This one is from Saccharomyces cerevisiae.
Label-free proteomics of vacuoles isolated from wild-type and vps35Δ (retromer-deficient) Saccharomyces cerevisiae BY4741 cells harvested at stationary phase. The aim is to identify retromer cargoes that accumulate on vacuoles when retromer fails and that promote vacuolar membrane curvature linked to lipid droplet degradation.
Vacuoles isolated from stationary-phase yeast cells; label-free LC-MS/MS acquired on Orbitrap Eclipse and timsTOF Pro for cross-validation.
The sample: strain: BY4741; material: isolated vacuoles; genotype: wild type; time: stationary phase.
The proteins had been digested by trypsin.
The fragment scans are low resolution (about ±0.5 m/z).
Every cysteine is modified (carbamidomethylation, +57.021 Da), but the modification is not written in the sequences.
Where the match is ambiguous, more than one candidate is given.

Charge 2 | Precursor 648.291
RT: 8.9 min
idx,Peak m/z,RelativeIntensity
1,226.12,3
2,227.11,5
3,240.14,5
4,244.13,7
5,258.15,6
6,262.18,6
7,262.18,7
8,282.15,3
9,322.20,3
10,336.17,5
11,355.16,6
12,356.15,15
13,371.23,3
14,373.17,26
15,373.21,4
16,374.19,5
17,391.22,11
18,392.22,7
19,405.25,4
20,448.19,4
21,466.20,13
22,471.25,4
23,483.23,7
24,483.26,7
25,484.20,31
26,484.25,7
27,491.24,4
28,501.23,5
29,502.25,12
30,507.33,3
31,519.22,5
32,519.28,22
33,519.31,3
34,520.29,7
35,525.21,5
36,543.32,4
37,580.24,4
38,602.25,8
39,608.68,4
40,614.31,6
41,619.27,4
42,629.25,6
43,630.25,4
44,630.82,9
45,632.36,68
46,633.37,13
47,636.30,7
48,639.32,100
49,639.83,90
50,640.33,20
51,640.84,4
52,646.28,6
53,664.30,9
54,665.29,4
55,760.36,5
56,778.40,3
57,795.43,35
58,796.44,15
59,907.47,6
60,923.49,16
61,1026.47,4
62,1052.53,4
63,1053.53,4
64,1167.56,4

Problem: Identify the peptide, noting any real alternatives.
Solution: QDEQYLQEDK, probability 0.99

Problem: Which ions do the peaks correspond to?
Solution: {"262.18": "y(2)", "391.22": "y(3)", "519.28": "y(4)", "632.36": "y(5)", "795.43": "y(6)", "923.49": "y(7)", "1052.53": "y(8)", "1167.56": "y(9)", "373.17": "b(3)", "664.30": "b(5)", "502.25": "y(4)-NH3", "614.31": "y(5)-H2O", "778.40": "y(6)-NH3", "226.12": "b(2)-H2O", "227.11": "b(2)-NH3", "355.16": "b(3)-H2O", "356.15": "b(3)-NH3", "483.26": "b(4)-H2O", "484.20": "b(4)-NH3", "646.28": "b(5)-H2O", "760.36": "b(6)-NH3", "636.30": "a(5)", "639.32": "precursor-H2O(2+)", "633.37": "y(5) iso1", "665.29": "b(5) iso1", "796.44": "y(6) iso1"}

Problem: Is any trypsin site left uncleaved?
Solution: The peptide contains none.

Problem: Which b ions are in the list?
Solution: b3 and b5.

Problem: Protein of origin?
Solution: Low affinity vacuolar monovalent cation/H(+) antiporter (VNX1, P42839), residues 302 to 311.

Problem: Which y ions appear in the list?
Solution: y2, y3, y4, y5, y6, y7, y8 and y9.